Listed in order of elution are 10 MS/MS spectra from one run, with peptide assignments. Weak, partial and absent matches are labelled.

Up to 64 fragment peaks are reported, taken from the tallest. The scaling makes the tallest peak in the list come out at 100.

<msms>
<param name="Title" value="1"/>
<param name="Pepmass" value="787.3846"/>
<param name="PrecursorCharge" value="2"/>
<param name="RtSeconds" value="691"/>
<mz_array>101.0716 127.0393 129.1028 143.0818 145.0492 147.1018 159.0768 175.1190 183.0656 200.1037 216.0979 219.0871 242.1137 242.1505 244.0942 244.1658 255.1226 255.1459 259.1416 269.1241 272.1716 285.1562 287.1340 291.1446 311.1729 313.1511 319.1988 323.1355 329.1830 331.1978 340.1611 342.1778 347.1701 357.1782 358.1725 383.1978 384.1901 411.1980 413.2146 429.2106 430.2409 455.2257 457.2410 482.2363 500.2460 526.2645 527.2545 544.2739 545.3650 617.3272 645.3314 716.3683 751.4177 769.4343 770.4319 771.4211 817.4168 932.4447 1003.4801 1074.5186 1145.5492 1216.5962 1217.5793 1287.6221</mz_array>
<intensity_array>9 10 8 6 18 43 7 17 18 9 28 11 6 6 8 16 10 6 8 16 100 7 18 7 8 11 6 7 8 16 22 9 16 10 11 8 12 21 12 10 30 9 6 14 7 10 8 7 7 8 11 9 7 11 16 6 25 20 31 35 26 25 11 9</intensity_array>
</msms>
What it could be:
1. SAGAAAAAADTASQPASR 0.99
Labelled peaks: [(175.1190, "y1"), (430.2409, "y4"), (645.3314, "y6"), (716.3683, "y7"), (817.4168, "y8"), (932.4447, "y9"), (1003.4801, "y10"), (1074.5186, "y11"), (1145.5492, "y12"), (1216.5962, "y13"), (1287.6221, "y14"), (159.0768, "b2"), (216.0979, "b3"), (287.1340, "b4"), (358.1725, "b5"), (429.2106, "b6"), (500.2460, "b7"), (413.2146, "y4-NH3"), (269.1241, "b4-H2O"), (340.1611, "b5-H2O"), (411.1980, "b6-H2O"), (482.2363, "b7-H2O"), (259.1416, "a4"), (143.0818, "int AA"), (200.1037, "int AGA"), (285.1562, "int AAAA"), (313.1511, "int SQP"), (384.1901, "int ASQP"), (101.0716, "Q immonium")]

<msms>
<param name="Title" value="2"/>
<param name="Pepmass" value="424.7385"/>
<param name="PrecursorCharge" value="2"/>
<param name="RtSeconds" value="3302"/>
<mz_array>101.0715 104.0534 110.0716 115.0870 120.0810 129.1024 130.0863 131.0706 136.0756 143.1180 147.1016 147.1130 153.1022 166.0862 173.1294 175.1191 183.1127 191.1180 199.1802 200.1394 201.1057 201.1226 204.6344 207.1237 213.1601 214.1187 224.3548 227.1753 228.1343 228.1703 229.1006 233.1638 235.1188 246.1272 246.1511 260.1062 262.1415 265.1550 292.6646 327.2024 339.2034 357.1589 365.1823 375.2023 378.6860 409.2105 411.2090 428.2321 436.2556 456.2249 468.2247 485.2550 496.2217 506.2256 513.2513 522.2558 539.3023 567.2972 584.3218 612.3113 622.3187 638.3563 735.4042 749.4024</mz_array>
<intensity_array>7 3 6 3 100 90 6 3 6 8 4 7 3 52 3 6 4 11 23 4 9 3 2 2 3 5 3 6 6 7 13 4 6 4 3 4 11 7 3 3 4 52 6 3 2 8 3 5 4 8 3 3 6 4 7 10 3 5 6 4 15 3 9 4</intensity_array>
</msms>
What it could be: none found

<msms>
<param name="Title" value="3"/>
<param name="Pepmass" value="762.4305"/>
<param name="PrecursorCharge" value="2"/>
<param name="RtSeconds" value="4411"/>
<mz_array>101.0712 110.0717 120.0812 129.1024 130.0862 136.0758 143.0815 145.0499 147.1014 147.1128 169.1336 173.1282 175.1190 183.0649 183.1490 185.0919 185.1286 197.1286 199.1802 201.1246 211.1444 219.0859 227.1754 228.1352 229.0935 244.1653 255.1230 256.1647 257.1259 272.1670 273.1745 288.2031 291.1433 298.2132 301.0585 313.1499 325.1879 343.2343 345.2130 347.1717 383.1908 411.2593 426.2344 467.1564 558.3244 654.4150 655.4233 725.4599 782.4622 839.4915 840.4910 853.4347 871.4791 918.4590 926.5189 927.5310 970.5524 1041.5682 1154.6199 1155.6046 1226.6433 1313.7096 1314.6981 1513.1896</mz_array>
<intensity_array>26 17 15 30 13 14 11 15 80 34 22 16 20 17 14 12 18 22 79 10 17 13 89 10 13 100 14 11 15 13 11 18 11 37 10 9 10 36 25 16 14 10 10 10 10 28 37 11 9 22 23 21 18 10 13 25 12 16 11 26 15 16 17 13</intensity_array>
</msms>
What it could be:
1. LLAANN(deam)SGGAPVLTPK 0.90
2. LLAAN(deam)NSGGAPVLTPK 0.05
Labelled peaks (best match): [(147.1128, "y1"), (244.1653, "y2"), (345.2130, "y3"), (654.4150, "y6"), (725.4599, "y7"), (782.4622, "y8"), (839.4915, "y9"), (926.5189, "y10"), (1041.5682, "y11"), (1155.6046, "y12"), (1226.6433, "y13"), (227.1754, "b2"), (298.2132, "b3"), (129.1024, "y1-H2O"), (130.0862, "y1-NH3"), (199.1802, "a2"), (256.1647, "int LAA"), (257.1259, "int AAN"), (325.1879, "int GAPV"), (411.2593, "int PVLT"), (840.4910, "y9 13C")]

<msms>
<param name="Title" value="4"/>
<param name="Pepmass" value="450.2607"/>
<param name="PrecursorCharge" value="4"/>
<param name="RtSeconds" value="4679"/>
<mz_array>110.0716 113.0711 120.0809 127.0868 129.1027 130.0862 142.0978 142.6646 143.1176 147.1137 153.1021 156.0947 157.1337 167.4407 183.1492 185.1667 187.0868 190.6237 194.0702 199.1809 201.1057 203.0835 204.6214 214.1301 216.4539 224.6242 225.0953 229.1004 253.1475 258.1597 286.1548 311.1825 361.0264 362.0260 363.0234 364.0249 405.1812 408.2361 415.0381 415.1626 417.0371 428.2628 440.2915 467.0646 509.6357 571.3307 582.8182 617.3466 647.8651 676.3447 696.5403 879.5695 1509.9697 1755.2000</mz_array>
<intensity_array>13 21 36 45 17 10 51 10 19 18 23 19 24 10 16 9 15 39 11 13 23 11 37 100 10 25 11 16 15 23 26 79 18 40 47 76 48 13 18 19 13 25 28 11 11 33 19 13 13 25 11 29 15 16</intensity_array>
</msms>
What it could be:
1. RGPPPPMADPLLKPVGR 0.75
2. another sequence or form 0.25
Labelled peaks: [(428.2628, "y4"), (879.5695, "y8"), (440.2915, "y8++"), (214.1301, "b2"), (311.1825, "b3"), (156.0947, "b3++"), (408.2361, "b4"), (204.6214, "b4++"), (253.1475, "b5++"), (415.1626, "int PMAD")]

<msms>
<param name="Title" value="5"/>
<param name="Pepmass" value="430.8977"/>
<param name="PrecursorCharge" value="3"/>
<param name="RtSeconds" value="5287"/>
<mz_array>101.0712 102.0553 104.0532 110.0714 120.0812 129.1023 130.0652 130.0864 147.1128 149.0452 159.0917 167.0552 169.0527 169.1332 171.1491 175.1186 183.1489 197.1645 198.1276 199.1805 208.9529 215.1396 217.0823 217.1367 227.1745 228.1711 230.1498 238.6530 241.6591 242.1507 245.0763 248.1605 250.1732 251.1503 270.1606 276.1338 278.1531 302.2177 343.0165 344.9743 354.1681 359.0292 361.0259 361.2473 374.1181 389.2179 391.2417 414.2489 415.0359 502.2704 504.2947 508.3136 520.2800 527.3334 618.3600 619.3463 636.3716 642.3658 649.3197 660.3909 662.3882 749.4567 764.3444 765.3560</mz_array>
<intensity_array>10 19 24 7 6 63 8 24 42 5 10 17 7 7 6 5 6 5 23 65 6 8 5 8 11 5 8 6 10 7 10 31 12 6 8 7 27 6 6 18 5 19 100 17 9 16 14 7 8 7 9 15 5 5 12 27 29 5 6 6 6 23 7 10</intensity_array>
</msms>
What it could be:
1. KVWLDEELMK 0.99
Labelled peaks: [(147.1128, "y1"), (278.1531, "y2"), (391.2417, "y3"), (520.2800, "y4"), (649.3197, "y5"), (764.3444, "y6"), (228.1711, "b2"), (414.2489, "b3"), (527.3334, "b4"), (642.3658, "b5"), (129.1023, "y1-H2O"), (130.0864, "y1-NH3"), (502.2704, "y4-H2O"), (374.1181, "int DEE"), (102.0553, "E immonium"), (104.0532, "M immonium"), (159.0917, "W immonium")]

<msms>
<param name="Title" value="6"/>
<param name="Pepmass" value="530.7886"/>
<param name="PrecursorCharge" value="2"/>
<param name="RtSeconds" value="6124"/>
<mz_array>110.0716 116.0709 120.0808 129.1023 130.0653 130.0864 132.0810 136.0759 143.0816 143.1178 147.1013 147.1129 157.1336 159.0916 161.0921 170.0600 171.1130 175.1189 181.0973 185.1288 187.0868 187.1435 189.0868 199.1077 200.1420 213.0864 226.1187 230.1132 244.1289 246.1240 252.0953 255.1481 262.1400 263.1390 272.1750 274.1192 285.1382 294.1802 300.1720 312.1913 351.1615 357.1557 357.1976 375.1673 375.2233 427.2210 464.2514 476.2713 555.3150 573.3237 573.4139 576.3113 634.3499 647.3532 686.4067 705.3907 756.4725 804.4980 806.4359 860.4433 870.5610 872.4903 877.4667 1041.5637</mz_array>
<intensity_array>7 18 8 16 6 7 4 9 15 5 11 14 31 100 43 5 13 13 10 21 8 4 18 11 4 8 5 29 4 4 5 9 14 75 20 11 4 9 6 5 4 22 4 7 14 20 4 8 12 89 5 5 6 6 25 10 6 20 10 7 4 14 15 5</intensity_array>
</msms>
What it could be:
1. TSWLPTLDK 0.99
Labelled peaks: [(147.1129, "y1"), (262.1400, "y2"), (375.2233, "y3"), (476.2713, "y4"), (573.3237, "y5"), (686.4067, "y6"), (872.4903, "y7"), (189.0868, "b2"), (375.1673, "b3"), (129.1023, "y1-H2O"), (130.0864, "y1-NH3"), (244.1289, "y2-H2O"), (555.3150, "y5-H2O"), (357.1557, "b3-H2O"), (161.0921, "a2"), (171.1130, "int PT-CO"), (181.0973, "int PT-H2O"), (199.1077, "int PT"), (246.1240, "int SW-CO"), (272.1750, "int WL-CO"), (274.1192, "int SW"), (294.1802, "int LPT-H2O"), (300.1720, "int WL"), (312.1913, "int LPT"), (427.2210, "int PTLD"), (159.0916, "W immonium")]

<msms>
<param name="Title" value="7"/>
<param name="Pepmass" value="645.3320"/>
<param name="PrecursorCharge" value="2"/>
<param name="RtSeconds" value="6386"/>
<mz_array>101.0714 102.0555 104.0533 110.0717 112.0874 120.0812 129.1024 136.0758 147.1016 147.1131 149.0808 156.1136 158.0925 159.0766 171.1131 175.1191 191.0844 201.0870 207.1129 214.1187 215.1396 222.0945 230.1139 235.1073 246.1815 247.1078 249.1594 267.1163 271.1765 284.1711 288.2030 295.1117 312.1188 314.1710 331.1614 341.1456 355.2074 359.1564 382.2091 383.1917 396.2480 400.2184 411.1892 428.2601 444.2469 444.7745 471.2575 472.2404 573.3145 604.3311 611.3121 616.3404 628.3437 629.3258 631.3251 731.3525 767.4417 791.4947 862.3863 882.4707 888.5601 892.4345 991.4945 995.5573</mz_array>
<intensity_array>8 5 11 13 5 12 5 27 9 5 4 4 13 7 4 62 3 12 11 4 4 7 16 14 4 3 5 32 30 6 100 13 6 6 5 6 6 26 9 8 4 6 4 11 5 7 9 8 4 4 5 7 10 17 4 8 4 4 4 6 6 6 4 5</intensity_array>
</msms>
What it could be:
1. MYIDLDAIAHK 0.85
2. another sequence or form 0.15
Labelled peaks: [(147.1131, "y1"), (284.1711, "y2"), (355.2074, "y3"), (767.4417, "y7"), (882.4707, "y8"), (995.5573, "y9"), (295.1117, "b2"), (129.1024, "y1-H2O"), (267.1163, "a2"), (104.0533, "M immonium"), (110.0717, "H immonium"), (136.0758, "Y immonium")]

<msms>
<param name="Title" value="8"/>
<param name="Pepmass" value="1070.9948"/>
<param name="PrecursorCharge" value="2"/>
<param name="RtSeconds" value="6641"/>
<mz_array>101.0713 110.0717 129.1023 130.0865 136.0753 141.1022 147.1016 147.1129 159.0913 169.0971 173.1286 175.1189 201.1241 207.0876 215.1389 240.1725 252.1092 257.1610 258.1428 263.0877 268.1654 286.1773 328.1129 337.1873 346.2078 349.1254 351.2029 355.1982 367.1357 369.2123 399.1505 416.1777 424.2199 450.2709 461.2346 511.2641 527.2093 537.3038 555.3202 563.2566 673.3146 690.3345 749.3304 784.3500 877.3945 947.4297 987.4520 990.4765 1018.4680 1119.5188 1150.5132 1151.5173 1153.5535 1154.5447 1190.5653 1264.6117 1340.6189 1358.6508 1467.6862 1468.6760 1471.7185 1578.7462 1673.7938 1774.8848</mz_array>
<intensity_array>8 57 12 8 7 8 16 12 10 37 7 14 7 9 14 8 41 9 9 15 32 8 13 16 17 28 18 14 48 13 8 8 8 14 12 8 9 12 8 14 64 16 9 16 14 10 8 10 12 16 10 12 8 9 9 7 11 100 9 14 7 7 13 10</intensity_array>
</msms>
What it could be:
1. HNDPVWQIYWQPDDAQK with an M+1 precursor 0.65
2. another sequence or form 0.35
Labelled peaks: [(147.1129, "y1"), (346.2078, "y3"), (461.2346, "y4"), (673.3146, "y6"), (987.4520, "y8"), (1150.5132, "y9"), (252.1092, "b2"), (367.1357, "b3"), (563.2566, "b5"), (749.3304, "b6"), (877.3945, "b7"), (990.4765, "b8"), (1467.6862, "b11"), (129.1023, "y1-H2O"), (130.0865, "y1-NH3"), (257.1610, "y2-H2O"), (258.1428, "y2-NH3"), (784.3500, "y7-NH3"), (349.1254, "b3-H2O"), (328.1129, "int PDD"), (399.1505, "int PDDA"), (511.2641, "int PVWQ"), (527.2093, "int PDDAQ"), (101.0713, "Q immonium"), (110.0717, "H immonium"), (136.0753, "Y immonium"), (159.0913, "W immonium"), (1151.5173, "y9 13C")]

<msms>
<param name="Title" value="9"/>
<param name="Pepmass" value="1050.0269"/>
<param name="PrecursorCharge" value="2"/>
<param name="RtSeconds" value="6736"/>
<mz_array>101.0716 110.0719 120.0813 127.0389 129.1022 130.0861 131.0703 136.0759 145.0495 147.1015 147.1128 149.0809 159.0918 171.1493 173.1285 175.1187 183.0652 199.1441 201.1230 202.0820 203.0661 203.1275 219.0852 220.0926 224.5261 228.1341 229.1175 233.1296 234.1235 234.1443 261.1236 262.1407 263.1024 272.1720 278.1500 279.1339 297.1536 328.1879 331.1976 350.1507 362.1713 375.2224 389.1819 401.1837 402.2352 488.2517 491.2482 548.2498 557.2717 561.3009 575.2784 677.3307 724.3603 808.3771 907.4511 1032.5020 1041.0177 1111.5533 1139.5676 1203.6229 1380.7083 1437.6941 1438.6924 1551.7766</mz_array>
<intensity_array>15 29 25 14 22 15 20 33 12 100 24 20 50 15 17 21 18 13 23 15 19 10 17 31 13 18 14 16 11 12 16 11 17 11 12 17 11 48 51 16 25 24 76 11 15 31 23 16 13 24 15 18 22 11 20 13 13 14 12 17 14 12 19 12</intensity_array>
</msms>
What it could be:
1. FDVWLDALSGNHQAAAAPSK with an M+1 precursor 0.70
2. FDVWLDALSGN(deam)HQAAAAPSK 0.15
3. FDVWLDALSGNHQ(deam)AAAAPSK 0.05
Labelled peaks (best match): [(147.1128, "y1"), (234.1443, "y2"), (331.1976, "y3"), (402.2352, "y4"), (263.1024, "b2"), (362.1713, "b3"), (548.2498, "b4"), (129.1022, "y1-H2O"), (130.0861, "y1-NH3"), (401.1837, "int DVW"), (101.0716, "Q immonium"), (110.0719, "H immonium"), (120.0813, "F immonium"), (159.0918, "W immonium")]

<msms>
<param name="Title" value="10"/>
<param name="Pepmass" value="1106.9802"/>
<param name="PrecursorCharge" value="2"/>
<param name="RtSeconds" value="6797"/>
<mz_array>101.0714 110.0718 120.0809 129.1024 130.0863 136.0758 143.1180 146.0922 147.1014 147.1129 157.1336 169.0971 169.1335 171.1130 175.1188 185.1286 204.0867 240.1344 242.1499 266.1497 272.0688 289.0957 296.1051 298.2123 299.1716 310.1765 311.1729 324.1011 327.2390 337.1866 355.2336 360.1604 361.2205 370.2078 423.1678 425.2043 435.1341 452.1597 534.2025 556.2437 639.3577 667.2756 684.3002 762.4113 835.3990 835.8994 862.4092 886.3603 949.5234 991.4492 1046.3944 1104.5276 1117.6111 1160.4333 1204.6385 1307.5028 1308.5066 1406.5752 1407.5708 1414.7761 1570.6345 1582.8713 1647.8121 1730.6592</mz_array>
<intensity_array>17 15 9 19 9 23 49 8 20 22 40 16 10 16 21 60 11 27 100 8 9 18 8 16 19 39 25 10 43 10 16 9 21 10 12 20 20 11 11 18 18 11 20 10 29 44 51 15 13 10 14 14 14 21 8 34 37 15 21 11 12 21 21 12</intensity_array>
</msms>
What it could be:
1. ALGIQC(cam)YVFNC(cam)SDQMDYK with an M+1 precursor 0.90
2. ALGIQC(cam)YVFN(deam)C(cam)SDQMDYK 0.05
Labelled peaks (best match): [(147.1129, "y1"), (310.1765, "y2"), (425.2043, "y3"), (556.2437, "y4"), (684.3002, "y5"), (886.3603, "y7"), (1046.3944, "y8"), (1160.4333, "y9"), (1307.5028, "y10"), (1406.5752, "y11"), (185.1286, "b2"), (242.1499, "b3"), (355.2336, "b4"), (129.1024, "y1-H2O"), (130.0863, "y1-NH3"), (667.2756, "y5-NH3"), (157.1336, "a2"), (327.2390, "a4"), (299.1716, "int GIQ"), (423.1678, "int C(cam)YV"), (452.1597, "int QC(cam)Y"), (101.0714, "Q immonium"), (120.0809, "F immonium"), (136.0758, "Y immonium"), (1308.5066, "y10 13C"), (1407.5708, "y11 13C")]

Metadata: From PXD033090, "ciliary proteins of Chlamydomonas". The sample was obtained from Chlamydomonas reinhardtii. The sample: strain: 21gr (CC-1690, mt+); genotype: wild type; material: cilia. Enzyme used for proteolysis: trypsin. Spectra were acquired by HCD fragmentation; the instrument was Q Exactive HF.